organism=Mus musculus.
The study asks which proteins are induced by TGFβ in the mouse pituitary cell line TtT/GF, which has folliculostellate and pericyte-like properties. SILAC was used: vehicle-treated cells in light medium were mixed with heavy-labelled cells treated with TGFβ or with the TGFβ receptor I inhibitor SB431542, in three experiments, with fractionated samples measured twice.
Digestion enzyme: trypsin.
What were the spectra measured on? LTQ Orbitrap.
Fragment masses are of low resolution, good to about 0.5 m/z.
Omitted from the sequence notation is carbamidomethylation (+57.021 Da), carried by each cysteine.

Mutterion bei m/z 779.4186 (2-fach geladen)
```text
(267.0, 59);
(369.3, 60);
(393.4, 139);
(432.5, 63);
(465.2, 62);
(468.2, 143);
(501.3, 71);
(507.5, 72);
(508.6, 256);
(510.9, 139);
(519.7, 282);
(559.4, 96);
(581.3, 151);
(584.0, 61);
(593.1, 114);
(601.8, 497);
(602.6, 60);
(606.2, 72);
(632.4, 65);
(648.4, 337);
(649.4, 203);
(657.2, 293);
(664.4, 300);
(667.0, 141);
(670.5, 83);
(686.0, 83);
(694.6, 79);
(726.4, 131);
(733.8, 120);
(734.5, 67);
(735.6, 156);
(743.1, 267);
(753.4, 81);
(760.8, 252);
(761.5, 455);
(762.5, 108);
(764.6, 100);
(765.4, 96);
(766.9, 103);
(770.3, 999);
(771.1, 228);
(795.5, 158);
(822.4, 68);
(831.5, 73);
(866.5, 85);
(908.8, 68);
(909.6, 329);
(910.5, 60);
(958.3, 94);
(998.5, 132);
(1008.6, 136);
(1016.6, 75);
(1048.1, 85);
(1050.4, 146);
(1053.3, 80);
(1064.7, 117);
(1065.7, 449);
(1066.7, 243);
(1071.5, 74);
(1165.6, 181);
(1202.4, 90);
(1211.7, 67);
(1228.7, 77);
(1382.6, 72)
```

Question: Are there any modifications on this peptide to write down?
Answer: Yep: a heavy SILAC label on R14.

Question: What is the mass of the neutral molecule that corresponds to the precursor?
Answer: 1556.823 Da = 2 × (m/z − 1.00728).

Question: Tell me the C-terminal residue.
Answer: Arginine, symbol R.

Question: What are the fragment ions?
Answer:
393.4: y3 +LVR(+6)
694.6: y6 +ADD
795.5: y7 +T
909.6: y8 +N
1008.6: y9 +V
1065.7: y10 +G
601.8: y11++ +H
649.4: b6
1165.6: b11
632.4: b6-NH3
465.2: a4
770.3: p-H2O++
910.5: y8 iso1
1066.7: y10 iso1

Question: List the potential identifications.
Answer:
1) LIEHGVNTADDLVR(+6) [0.99]

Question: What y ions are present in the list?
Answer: y3, y6, y7, y8, y9, y10 and y11.